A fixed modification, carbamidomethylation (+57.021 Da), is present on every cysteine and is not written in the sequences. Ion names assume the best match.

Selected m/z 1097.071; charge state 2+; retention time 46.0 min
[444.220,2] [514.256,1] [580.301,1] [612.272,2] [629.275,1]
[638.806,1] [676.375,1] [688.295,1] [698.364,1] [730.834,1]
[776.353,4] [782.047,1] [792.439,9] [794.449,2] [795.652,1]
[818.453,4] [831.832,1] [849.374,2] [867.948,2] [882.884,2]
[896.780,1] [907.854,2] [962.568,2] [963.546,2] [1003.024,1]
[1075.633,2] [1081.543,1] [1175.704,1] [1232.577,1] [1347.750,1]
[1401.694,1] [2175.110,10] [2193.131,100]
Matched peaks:
629.28  b(6)
776.35  b(7)
792.44  y(7)
818.45  y(16)²⁺
962.57  y(9)
1075.63  y(10)
1401.69  b(14)
2193.13  precursor
Best hit: ELAEDAFAGDVIGIPNHGVLR 0.90
Modified residues: none; Explained intensity: 73%; Cleavages seen: 6 of 20; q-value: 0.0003; Species: Caulobacter vibrioides; Precursor neutral mass: 2192.127 Da; Stretches of unproven order: E1-D5, A8-V11, G13-I14, P15-R21

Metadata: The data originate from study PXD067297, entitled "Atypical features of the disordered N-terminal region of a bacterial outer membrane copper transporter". Sample source (organism): Caulobacter vibrioides NA1000. Conditions of this sample: strain: NA1000; medium: PYE. The protease here was trypsin. Note that the instrument was timsTOF Pro.